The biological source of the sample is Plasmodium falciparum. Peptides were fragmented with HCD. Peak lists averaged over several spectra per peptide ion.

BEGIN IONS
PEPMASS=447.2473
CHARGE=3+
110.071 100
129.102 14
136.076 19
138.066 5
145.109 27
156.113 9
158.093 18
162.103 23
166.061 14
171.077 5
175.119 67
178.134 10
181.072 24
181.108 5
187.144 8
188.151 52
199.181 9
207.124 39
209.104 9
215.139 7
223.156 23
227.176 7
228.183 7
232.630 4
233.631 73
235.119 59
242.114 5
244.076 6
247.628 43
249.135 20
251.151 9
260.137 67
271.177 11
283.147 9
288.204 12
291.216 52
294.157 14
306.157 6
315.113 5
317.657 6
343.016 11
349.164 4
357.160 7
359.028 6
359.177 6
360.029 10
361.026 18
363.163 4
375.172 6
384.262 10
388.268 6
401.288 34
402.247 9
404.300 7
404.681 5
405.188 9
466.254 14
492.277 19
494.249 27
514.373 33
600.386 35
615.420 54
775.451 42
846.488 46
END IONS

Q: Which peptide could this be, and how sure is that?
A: (+144.10)-DPHAC(+57.02)TILLR [secure, 99%]

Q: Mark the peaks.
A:
110.07 H immonium
145.11 intact tag
158.09 y1-NH3
175.12 y1
181.11 int. HA-CO
187.14 int. TI-CO
199.18 int. IL-CO
207.12 int. PH-CO
209.10 int. HA
215.14 int. TI
227.18 int. IL
235.12 int. PH
247.63 b3++
260.14 b1
271.18 y2-NH3
283.15 b4++
288.20 y2
306.16 int. PHA
357.16 int. C(+57.02)TI-H2O
363.16 b5++
375.17 int. C(+57.02)TI
384.26 y3-NH3
401.29 y3
404.68 b6-H2O++
466.25 a3
492.28 y8++
494.25 b3
514.37 y4
615.42 y5
775.45 y6
846.49 y7

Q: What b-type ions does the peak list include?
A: b1, b3, b4 and b5.

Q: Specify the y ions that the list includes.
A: y1, y2, y3, y4, y5, y6, y7 and y8.

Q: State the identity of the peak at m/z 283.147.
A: The ion b4++ accounts for m/z 283.147: the first 4 residues (DPHA), charge 2+.